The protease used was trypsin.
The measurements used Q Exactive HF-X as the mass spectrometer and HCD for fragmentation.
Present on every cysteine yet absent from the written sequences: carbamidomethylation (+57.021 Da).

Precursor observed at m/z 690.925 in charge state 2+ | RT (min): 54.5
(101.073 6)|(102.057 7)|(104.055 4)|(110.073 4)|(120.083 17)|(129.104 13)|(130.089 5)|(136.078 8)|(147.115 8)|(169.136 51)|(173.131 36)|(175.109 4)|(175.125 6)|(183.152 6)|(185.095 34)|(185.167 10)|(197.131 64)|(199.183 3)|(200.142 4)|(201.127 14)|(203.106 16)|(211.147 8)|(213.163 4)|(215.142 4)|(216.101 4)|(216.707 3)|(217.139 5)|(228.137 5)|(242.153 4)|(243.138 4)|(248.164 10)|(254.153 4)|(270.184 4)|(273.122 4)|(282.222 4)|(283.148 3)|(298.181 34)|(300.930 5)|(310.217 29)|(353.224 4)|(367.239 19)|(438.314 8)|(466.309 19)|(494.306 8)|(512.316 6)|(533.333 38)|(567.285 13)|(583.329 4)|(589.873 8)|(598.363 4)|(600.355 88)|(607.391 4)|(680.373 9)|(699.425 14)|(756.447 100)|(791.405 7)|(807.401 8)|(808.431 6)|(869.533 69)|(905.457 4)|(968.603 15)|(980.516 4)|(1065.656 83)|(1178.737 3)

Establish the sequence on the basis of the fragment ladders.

Neutral precursor mass: 1379.835 Da, from m/z 690.925 at charge 2+.

y ladder, starting at 19.018 for water plus a proton, read from the C-terminus:
y? 600.355: +581.337 = a gap that this step does not resolve
y? 699.425: +99.070 = V
y? 756.447: +57.022 = G
y? 869.533: +113.086 = L/I
y? 968.603: +99.070 = V
y? 1065.656: +97.053 = P
y? 1178.737: +113.081 = L/I
From the end of the y ladder to the whole peptide (MH+): 202.11 = possibly T + T

b ions, from the N-terminus, starting at a proton (1.007):
b2 203.106: +202.099 = possibly T + T
b? 512.316: +309.210 = a gap that this step does not resolve

Reading, N- to C-terminus: <gap 202.099>LPVLGV<gap 581.337> (unresolved stretches are given as masses). I and L are not distinguished.

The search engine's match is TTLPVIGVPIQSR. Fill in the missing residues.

- TT: calculated 202.095, observed 202.099
- PIQSR: calculated 581.329, observed 581.337
Whole peptide: calculated 1379.814 Da, measured 1379.835.

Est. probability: 99%
Explained peaks: imm. Q at 101.073, int(PV-CO) at 169.136, a2 at 175.109, int(LP-CO) at 183.152, b2-H2O at 185.095, int(VI-CO) at 185.167, int(PV) at 197.131, b2 at 203.106, int(LP) at 211.147, int(VI) at 213.163, int(TL) at 215.142, int(QS) at 216.101, int(IQ) at 242.153, int(GVP) at 254.153, int(VIG) at 270.184, b3-H2O at 298.181, int(LPV) at 310.217, int(PVIG) at 367.239, int(PVIGV) at 466.309, b5-H2O at 494.306, b5 at 512.316, y10++ at 533.333, y5-NH3 at 583.329, y11++ at 589.873, y5 at 600.355, b6-H2O at 607.391, y6 at 699.425, y7 at 756.447, y8 at 869.533, y9 at 968.603, y10 at 1065.656, y11 at 1178.737